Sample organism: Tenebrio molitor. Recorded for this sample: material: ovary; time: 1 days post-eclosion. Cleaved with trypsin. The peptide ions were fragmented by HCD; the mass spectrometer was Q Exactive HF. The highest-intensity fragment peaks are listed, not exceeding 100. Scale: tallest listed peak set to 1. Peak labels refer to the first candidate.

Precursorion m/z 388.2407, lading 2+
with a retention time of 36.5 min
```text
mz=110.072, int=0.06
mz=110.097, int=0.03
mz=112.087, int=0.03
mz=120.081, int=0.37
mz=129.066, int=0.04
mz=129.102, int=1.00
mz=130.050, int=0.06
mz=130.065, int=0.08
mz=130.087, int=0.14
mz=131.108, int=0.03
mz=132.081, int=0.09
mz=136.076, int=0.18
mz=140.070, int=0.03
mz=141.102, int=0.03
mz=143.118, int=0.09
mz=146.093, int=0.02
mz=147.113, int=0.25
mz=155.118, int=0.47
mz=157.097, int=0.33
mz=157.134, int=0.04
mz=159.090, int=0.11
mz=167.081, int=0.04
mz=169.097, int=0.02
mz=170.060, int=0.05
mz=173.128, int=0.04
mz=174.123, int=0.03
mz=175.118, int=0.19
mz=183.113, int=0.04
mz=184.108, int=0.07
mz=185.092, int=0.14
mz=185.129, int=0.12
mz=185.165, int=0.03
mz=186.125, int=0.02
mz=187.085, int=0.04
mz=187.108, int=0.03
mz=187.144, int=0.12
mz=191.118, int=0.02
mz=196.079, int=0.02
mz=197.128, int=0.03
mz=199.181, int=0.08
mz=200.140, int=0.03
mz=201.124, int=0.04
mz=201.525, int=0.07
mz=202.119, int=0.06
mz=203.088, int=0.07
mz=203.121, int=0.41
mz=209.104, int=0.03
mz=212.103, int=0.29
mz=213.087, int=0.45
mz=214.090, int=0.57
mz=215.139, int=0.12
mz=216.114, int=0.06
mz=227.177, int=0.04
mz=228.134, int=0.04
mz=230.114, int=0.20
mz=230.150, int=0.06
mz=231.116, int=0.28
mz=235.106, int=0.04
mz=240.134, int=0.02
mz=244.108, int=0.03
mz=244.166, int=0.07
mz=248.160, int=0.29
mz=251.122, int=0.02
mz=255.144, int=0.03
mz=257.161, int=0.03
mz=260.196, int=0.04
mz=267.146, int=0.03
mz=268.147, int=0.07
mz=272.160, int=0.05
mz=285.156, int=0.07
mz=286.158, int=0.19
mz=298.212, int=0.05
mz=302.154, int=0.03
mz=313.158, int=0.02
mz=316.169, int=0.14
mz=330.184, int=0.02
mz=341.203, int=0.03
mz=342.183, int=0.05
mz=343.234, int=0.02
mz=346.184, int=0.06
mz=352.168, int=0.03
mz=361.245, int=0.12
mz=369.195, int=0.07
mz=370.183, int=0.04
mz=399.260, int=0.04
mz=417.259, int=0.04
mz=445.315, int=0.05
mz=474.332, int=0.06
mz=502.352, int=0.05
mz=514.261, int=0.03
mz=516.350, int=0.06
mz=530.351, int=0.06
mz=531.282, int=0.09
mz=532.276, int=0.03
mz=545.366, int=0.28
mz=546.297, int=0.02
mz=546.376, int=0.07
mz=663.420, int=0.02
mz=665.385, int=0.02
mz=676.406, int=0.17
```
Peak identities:
| m/z | ion |
|---|---|
| 147.113 | y1 |
| 248.160 | y2 |
| 361.245 | y3 |
| 474.332 | y4 |
| 545.366 | y5 |
| 676.406 | y6 |
| 231.116 | b2 |
| 302.154 | b3 |
| 129.102 | y1-H2O |
| 130.087 | y1-NH3 |
| 230.150 | y2-H2O |
| 343.234 | y3-H2O |
| 203.121 | a2 |
| 298.212 | ALI internal |
| 316.169 | MAL internal |
| 399.260 | ALIT internal |
Peptide candidates:
1. VMALITK (confidence 99%)
Modifications: none | Chemical formula: C35H66N8O9S | Precursor mass error: -0.6 ppm | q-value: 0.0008 | Measured neutral mass: 774.467 Da